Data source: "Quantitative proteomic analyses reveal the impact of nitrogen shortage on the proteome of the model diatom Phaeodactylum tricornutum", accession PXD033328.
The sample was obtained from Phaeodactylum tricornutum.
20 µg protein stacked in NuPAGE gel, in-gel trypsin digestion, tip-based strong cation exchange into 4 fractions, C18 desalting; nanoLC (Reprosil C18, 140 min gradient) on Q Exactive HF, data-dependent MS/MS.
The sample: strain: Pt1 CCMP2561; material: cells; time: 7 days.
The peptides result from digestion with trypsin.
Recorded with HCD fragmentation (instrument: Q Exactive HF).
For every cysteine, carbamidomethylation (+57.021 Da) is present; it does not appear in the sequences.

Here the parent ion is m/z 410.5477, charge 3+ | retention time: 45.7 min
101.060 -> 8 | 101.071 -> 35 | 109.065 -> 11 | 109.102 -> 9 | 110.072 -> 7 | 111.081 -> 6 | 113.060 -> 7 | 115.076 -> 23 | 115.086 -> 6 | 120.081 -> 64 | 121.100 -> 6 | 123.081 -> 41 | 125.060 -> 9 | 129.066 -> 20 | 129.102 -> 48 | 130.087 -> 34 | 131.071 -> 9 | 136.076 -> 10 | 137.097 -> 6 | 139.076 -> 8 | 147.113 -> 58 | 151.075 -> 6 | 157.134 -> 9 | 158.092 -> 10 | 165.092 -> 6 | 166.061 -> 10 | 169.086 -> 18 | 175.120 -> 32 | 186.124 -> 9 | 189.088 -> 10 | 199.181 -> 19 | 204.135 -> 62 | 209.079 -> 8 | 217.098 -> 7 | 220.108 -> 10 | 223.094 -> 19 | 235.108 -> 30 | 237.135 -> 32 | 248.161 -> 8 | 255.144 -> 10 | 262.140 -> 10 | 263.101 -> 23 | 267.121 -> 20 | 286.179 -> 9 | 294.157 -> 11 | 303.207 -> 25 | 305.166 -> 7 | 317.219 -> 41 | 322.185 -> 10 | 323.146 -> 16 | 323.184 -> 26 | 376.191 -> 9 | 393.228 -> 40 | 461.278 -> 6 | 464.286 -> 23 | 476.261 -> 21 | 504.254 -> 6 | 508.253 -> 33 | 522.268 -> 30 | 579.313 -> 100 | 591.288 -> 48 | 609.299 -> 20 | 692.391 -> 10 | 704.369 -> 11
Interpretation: VHGVDISEAFR, 99%
PTMs: none
Monoisotopic mass: 1228.6200 Da
Mass error: +1.0 ppm
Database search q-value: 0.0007
Neutral mass: 1228.621 Da
Stretches of unproven order: V1-H2, E8-A9
Assignments:
175.120: y1
322.185: y2
522.268: y4
609.299: y5
237.135: b2
294.157: b3
393.228: b4
508.253: b5
158.092: y1-NH3
305.166: y2-NH3
504.254: y4-H2O
591.288: y5-H2O
704.369: y6-H2O
110.072: imm H
120.081: imm F